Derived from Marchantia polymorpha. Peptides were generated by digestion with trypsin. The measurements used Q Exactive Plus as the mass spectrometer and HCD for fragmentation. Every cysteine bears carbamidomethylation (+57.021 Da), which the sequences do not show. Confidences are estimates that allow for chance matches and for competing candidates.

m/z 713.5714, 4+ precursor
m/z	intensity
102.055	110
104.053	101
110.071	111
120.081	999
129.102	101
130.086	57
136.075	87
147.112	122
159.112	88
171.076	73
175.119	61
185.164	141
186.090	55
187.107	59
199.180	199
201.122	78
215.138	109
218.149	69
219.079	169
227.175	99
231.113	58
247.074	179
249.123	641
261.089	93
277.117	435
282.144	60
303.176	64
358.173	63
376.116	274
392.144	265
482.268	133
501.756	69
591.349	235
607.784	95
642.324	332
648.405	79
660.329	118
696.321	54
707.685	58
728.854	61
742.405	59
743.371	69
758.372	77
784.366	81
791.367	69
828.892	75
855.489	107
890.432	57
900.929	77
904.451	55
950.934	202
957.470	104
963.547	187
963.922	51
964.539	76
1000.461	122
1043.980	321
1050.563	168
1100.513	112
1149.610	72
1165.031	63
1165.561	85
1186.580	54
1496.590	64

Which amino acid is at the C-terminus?
K (lysine).

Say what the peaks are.
120.081 immonium F, 249.123 a2, 277.117 b2, 1043.980 y18^2, 376.116 int EDM, 392.144 b3, 591.349 y5, 950.934 y16^2, 247.074 int DM, 219.079 int SM, 1000.461 y17^2, 147.112 y1, 660.329 y11^2, 1100.513 y19^2, 110.071 immonium H, 102.055 immonium E, 104.053 immonium M, 129.102 y1-H2O, 261.089 int ME, 159.112 int SV-CO, 136.075 immonium Y, 784.366 y13-H2O^2, 201.122 y2-NH3, 828.892 y14^2, 218.149 y2, 1165.031 y20^2, 728.854 y12^2, 187.107 int SV, 130.086 y1-NH3, 696.321 y18^3

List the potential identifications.
* FEDMEISVDEAEHSMEMHLPYIAK, probability 99%

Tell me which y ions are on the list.
y1, y2, y5, y11, y12, y14, y16, y17, y18, y19 and y20.